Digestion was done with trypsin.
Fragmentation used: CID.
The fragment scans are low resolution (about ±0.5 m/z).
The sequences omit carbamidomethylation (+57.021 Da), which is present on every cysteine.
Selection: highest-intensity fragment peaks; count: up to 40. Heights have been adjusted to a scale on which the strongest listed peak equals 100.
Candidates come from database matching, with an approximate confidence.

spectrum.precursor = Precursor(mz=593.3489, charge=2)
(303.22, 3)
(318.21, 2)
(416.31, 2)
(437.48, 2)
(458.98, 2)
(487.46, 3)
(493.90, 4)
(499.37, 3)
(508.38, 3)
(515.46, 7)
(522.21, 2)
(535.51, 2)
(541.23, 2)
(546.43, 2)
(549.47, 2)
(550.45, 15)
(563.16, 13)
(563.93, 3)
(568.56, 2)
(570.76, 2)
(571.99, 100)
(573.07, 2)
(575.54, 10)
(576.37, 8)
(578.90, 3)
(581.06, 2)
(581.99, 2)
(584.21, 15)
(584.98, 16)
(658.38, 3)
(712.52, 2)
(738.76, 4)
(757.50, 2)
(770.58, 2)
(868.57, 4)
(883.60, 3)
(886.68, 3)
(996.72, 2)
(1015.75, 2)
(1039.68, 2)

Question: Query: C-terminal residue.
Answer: K = lysine.

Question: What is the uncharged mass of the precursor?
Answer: Evaluating 2 × (m/z − 1.00728) gives 1184.683 Da.

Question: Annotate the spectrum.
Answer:
* 303.22 = y3 +GVK
* 416.31 = y4 +L
* 487.46 = y5 +A
* 658.38 = y6 +K(+43.01)
* 757.50 = y7 +V
* 886.68 = y8 +E
* 1015.75 = y9 +E
* 508.38 = y9 2+
* 770.58 = b7
* 883.60 = b8 +L
* 1039.68 = b10 +GV
* 868.57 = y8-H2O
* 584.21 = precursor-H2O 2+

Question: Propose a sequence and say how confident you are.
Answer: VAEEVK(+43.01)ALGVK (confidence 90%)